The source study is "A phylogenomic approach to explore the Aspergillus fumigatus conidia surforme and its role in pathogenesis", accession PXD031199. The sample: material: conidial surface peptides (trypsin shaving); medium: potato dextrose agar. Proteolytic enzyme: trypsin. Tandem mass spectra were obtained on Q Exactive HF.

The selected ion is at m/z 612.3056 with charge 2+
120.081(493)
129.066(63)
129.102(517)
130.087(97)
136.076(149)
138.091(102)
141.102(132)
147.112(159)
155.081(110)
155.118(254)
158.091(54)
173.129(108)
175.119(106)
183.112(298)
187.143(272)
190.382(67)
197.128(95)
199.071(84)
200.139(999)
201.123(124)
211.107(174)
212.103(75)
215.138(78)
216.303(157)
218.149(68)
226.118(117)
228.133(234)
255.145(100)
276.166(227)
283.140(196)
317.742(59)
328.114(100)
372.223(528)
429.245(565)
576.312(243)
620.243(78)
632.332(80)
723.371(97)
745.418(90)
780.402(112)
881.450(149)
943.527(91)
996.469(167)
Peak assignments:
* 147.11 = y1+
* 218.15 = y2+
* 372.22 = y4+
* 429.25 = y5+
* 576.31 = y6+
* 780.40 = y8+
* 881.45 = y9+
* 996.47 = y10+
* 228.13 = b2+
* 129.10 = y1-H2O+
* 130.09 = y1-NH3+
* 201.12 = y2-NH3+
* 211.11 = b2-NH3+
* 200.14 = a2+
* 129.07 = internal-GA
* 155.08 = internal-GP
* 212.10 = internal-GPG
* 226.12 = internal-PGA
* 283.14 = internal-GPGA
* 120.08 = imm F
ID: NLDTGFFGPGAK, 0.99
Modifications: none | Precursor mass error: -1.3 ppm | Explained intensity: 64% | Precursor neutral mass: 1222.597 Da